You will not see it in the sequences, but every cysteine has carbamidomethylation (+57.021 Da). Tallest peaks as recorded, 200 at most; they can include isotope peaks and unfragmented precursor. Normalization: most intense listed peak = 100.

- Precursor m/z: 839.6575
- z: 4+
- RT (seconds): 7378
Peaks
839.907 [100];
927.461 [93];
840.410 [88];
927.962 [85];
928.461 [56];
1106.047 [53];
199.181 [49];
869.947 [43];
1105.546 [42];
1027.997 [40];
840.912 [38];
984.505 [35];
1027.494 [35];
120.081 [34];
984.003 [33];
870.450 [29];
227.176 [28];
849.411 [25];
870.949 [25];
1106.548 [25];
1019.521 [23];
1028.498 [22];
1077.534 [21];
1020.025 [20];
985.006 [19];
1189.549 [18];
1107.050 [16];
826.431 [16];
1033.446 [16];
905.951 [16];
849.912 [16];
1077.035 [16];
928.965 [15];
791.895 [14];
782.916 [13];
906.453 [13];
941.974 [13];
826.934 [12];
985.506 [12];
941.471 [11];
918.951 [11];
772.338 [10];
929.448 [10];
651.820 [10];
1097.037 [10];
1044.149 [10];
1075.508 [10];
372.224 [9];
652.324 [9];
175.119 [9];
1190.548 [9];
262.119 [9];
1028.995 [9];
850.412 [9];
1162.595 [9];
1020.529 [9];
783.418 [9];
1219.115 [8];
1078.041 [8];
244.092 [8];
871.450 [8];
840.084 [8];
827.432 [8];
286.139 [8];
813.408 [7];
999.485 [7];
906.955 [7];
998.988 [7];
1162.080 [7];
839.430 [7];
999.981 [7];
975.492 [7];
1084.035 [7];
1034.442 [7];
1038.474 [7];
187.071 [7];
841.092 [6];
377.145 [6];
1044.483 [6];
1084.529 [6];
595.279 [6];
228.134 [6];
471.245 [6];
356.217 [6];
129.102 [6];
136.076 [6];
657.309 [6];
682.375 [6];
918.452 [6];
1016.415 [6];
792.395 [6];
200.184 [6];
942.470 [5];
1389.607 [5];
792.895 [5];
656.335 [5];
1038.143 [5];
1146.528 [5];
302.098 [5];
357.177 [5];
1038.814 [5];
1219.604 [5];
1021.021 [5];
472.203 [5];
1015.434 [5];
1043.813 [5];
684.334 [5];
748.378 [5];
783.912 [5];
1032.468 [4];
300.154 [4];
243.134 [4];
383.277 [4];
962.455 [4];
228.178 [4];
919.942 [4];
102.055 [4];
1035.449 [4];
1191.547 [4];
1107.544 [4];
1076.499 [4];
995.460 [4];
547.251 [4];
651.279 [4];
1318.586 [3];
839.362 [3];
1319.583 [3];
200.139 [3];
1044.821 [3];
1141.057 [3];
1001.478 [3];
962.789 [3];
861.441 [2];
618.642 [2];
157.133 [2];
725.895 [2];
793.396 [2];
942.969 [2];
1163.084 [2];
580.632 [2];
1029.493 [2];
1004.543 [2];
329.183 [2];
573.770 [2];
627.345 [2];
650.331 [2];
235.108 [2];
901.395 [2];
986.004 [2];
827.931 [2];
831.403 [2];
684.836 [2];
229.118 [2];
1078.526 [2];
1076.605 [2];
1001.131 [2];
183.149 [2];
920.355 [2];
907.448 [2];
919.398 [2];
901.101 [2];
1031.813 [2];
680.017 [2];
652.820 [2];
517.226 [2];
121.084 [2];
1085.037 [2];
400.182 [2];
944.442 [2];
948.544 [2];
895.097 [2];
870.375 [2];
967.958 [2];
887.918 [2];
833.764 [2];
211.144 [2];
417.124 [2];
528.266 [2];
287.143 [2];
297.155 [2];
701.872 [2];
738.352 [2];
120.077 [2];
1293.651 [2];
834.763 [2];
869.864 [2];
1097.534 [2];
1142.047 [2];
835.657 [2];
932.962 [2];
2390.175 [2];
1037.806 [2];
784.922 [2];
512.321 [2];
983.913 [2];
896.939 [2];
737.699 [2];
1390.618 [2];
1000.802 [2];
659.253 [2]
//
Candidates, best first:
1) LLEDGEDFNLGDALDSSNSMQTIQKTTTRR	99%
Chemical formula: C138H227N41O54S; Error: +0.3 ppm; Share of listed intensity explained: 58%; Backbone bonds with an ion: 19 of 29; Precursor neutral mass: 3354.601 Da
Explained peaks: [(175.119, "y1"), (682.375, "y11++"), (725.895, "y12++"), (782.916, "y13++"), (826.431, "y14++"), (869.947, "y15++"), (927.461, "y16++"), (618.642, "y16+++"), (984.003, "y17++"), (656.335, "y17+++"), (1019.521, "y18++"), (680.017, "y18+++"), (1077.035, "y19++"), (1105.546, "y20++"), (1162.080, "y21++"), (1219.115, "y22++"), (962.455, "y26+++"), (1000.802, "y27+++"), (1043.813, "y28+++"), (227.176, "b2"), (356.217, "b3"), (471.245, "b4"), (528.266, "b5"), (657.309, "b6"), (772.338, "b7"), (919.398, "b8"), (1033.446, "b9"), (1146.528, "b10"), (1318.586, "b12"), (1389.607, "b13"), (861.441, "y15-NH3++"), (918.452, "y16-H2O++"), (918.951, "y16-NH3++"), (975.492, "y17-NH3++"), (1097.037, "y20-NH3++"), (901.395, "b8-H2O"), (1015.434, "b9-H2O"), (1016.415, "b9-NH3"), (199.181, "a2"), (187.071, "GE internal"), (200.139, "NL-CO internal"), (228.134, "NL internal"), (229.118, "LD internal"), (243.134, "LE internal"), (244.092, "GDA internal"), (262.119, "FN internal"), (286.139, "LGD internal"), (300.154, "DAL internal"), (302.098, "EDG internal"), (357.177, "LGDA internal"), (377.145, "DFN internal"), (400.182, "NLGD internal"), (417.124, "DGED internal"), (102.055, "imm(E)"), (120.081, "imm(F)"), (121.084, "imm(F) isotope"), (200.184, "a2 isotope"), (228.178, "b2 isotope"), (287.143, "LGD internal isotope"), (783.418, "y13++ isotope"), (826.934, "y14++ isotope"), (827.432, "y14++ 2nd isotope"), (827.931, "y14++ 3rd isotope"), (870.450, "y15++ isotope"), (870.949, "y15++ 2nd isotope"), (871.450, "y15++ 3rd isotope"), (927.962, "y16++ isotope"), (928.461, "y16++ 2nd isotope"), (928.965, "y16++ 3rd isotope"), (962.789, "y26+++ isotope"), (984.505, "y17++ isotope"), (985.006, "y17++ 2nd isotope"), (985.506, "y17++ 3rd isotope"), (1001.131, "y27+++ isotope"), (1020.025, "y18++ isotope"), (1020.529, "y18++ 2nd isotope"), (1034.442, "b9 isotope"), (1035.449, "b9 2nd isotope"), (1044.149, "y28+++ isotope"), (1044.483, "y28+++ 2nd isotope"), (1044.821, "y28+++ 3rd isotope"), (1077.534, "y19++ isotope"), (1078.041, "y19++ 2nd isotope"), (1097.534, "y20-NH3++ isotope"), (1106.047, "y20++ isotope"), (1106.548, "y20++ 2nd isotope"), (1107.050, "y20++ 3rd isotope"), (1319.583, "b12 isotope"), (1390.618, "b13 isotope")]

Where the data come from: This sample is of Homo sapiens origin. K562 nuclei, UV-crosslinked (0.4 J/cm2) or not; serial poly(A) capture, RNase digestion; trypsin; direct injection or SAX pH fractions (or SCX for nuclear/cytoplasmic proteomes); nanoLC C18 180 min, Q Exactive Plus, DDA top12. Sample details: strain: K562; material: nuclear fraction; extract: total protein; method: nanoLC-MS/MS Q Exactive Plus, data-dependent. The proteins had been digested by trypsin. Peptide fragmentation: HCD.